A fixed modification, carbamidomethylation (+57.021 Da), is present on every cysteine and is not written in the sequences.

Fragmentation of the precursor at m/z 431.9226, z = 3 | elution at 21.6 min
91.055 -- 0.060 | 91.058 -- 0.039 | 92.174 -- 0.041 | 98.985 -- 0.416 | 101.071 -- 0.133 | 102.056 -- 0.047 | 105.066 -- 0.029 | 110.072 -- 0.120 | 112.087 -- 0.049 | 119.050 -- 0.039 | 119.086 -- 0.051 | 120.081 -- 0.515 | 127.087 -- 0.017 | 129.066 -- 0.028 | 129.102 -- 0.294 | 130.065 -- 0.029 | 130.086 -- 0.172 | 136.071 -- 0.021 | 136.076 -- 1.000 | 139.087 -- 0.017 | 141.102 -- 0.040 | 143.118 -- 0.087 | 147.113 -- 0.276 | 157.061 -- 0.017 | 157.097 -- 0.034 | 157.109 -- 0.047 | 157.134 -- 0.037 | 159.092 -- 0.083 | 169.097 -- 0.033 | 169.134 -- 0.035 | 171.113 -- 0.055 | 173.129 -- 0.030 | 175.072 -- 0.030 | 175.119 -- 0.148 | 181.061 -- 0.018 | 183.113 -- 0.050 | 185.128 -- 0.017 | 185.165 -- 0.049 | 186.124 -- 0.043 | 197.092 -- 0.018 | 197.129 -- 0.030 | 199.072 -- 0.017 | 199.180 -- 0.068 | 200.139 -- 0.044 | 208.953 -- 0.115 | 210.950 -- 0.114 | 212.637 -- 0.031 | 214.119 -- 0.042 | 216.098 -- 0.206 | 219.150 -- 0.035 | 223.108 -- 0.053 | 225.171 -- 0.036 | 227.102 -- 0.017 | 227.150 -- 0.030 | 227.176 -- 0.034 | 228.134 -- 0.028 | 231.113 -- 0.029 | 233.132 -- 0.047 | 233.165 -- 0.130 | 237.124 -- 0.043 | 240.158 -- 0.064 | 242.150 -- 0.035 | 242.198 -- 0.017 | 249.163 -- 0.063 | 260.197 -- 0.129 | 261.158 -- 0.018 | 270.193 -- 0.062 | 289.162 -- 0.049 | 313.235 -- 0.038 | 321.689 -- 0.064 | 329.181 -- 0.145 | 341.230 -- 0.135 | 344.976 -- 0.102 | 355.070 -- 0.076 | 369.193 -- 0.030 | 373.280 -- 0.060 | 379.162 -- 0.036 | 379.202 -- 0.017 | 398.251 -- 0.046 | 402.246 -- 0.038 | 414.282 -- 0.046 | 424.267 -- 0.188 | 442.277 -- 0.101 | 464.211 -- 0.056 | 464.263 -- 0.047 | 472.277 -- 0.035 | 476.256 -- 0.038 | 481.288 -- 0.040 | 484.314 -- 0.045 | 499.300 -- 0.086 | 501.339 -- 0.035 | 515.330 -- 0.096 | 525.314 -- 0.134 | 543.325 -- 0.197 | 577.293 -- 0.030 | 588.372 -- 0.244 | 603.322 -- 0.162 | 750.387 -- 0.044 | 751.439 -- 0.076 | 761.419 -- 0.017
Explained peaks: y1 147.113 | y2 260.197 | y3 373.280 | y4 501.339 | y5 588.372 | y6 751.439 | b2 270.193 | b3 341.230 | b4 442.277 | b5 543.325 | y1-H2O 129.102 | y1-NH3 130.086 | y4-NH3 484.314 | b2-NH3^2 127.087 | b4-H2O 424.267 | b4-H2O^2 212.637 | b5-H2O 525.314 | a2 242.198 | a3 313.235 | a4 414.282 | a5 515.330 | internal-SQL 329.181 | internal-YSQ 379.162 | immonium Q 101.071 | immonium R-NH3 112.087 | immonium Y 136.076
Assignment: RIATTYSQLLK
Estimated confidence: 0.99
Modified residues: none; Precursor error: +0.6 ppm; Bonds covered: 9 of 10; Observed mass: 1292.746 Da

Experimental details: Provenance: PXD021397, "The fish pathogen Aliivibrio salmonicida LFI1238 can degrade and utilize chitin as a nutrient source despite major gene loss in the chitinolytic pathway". Sample organism: Aliivibrio salmonicida LFI1238. Recorded for this sample: strain: LFI1238; medium: minimal medium with 1% beta-chitin as sole carbon source; time: mid-exponential phase. Enzyme used for proteolysis: trypsin. The instrument in this experiment was Q Exactive; ions were fragmented by HCD.